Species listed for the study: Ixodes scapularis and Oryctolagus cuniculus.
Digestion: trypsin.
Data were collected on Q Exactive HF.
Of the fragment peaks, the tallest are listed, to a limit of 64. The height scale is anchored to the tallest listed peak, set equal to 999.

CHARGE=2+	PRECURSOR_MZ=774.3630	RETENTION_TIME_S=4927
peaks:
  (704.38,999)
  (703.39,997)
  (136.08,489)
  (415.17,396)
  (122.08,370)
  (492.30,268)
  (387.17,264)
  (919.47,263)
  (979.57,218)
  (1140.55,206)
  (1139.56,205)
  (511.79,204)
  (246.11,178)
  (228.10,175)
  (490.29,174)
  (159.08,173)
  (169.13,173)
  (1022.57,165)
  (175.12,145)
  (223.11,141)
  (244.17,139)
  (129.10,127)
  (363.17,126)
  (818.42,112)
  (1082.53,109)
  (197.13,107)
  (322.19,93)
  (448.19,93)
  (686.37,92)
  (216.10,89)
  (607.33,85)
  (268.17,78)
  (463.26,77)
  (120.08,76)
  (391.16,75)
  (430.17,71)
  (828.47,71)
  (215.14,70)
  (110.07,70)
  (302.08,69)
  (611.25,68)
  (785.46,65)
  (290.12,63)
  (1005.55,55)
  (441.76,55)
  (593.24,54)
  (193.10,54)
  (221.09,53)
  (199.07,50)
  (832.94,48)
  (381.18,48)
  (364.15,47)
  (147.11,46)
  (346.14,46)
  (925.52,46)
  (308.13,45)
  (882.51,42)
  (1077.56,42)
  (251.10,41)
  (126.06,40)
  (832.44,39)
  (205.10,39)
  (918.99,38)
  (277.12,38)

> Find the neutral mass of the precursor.
By the relation M = (m/z − 1.00728) × 2, M is 1546.711 Da.

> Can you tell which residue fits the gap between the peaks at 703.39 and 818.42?
Difference 115.03, in line with aspartate (D) (residue mass 115.03).

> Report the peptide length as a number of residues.
It has 14 residues.

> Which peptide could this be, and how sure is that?
TGSYGYTDPNGLFR
Chance of being right: 0.99

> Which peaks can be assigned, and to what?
[(120.08, "imm F"), (136.08, "imm Y"), (159.08, "b2"), (175.12, "y1"), (228.10, "b3-H2O"), (246.11, "b3"), (290.12, "internal-GSY-H2O"), (308.13, "internal-GSY"), (322.19, "y2"), (391.16, "b4-H2O"), (448.19, "b5-H2O"), (492.30, "y4"), (611.25, "b6-H2O"), (686.37, "y6-NH3"), (703.39, "y6"), (818.42, "y7"), (919.47, "y8"), (1082.53, "y9"), (1139.56, "y10")]

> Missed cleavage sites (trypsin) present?
No, none.

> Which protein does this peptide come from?
Cuticle protein, putative (IscW_ISCW012784, B7QD79, Ixodes scapularis), residues 36 to 49 (not unique: other genes encoding it, 1).